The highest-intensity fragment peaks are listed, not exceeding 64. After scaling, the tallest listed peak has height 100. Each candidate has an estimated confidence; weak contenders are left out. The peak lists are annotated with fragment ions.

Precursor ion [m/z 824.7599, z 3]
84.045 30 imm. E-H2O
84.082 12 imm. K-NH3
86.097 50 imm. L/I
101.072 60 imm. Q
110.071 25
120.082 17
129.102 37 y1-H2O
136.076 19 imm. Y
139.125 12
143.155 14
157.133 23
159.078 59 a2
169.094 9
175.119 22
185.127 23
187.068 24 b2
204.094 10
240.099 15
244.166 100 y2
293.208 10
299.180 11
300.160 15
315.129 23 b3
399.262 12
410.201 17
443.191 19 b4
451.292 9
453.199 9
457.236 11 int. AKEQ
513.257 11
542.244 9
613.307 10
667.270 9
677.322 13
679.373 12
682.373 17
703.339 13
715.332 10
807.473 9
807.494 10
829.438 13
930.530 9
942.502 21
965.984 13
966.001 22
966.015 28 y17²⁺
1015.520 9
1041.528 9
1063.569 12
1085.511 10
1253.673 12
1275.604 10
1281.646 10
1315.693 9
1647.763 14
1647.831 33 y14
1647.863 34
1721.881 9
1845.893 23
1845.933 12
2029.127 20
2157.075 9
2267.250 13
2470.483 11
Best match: DAQQVALVEAYAKEQGLWLDPK
Confidence in the match: very likely
Competing matches: none
Modifications: none
Share of listed intensity explained: 43%
Protein: Aconitate hydratase (SGL43_02042, A0ABN8UXH5)
Species: Streptomyces globisporus
Observed mass: 2471.258 Da
Order taken from the database: D1-A2, A6-V8, E9-D20, P21-K22

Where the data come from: Sample species: Streptomyces globisporus. The digest was prepared with trypsin. Which instrument? TripleTOF 5600.